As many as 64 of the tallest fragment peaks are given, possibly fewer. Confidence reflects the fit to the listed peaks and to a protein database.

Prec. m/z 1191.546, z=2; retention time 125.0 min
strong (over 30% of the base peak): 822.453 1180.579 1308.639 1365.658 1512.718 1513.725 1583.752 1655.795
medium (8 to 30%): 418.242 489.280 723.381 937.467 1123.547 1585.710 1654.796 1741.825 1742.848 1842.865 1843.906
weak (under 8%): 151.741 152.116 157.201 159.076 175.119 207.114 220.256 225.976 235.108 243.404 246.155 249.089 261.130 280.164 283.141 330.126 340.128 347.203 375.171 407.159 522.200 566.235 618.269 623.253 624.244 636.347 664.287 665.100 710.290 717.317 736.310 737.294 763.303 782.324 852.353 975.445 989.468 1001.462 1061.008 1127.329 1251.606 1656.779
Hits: {"AYGTM[+15.9949]TSAAFGGAGWDVSFAATAR": 0.99}
Mods: oxidation on M5 | Elemental formula: C105H152N28O34S | Theoretical neutral mass: 2381.0746 Da | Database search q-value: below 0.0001 | Residues the ladder does not order: A1-Y2, G3-M5
Interpreted peaks:
internal GT: 159.076
y1: 175.119
a2: 207.114
b2: 235.108
y2: 246.155
internal TM[+15.9949]: 249.089
y3: 347.203
b4-H2O: 375.171
internal GTM[+15.9949]T: 407.159
y4: 418.242
y5: 489.280
b5-H2O: 522.200
b6-H2O: 623.253
y6: 636.347
b7-H2O: 710.290
y7: 723.381
y8: 822.453
b9-H2O: 852.353
y9: 937.467
y10: 1123.547
y11: 1180.579
y12: 1251.606
y13: 1308.639
y14: 1365.658
y15: 1512.718
y15 iso1: 1513.725
y16: 1583.752
y17: 1654.796
y17 iso1: 1655.795
y18: 1741.825
y19: 1842.865

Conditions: The sample was digested using trypsin. The peptide ions were fragmented by HCD.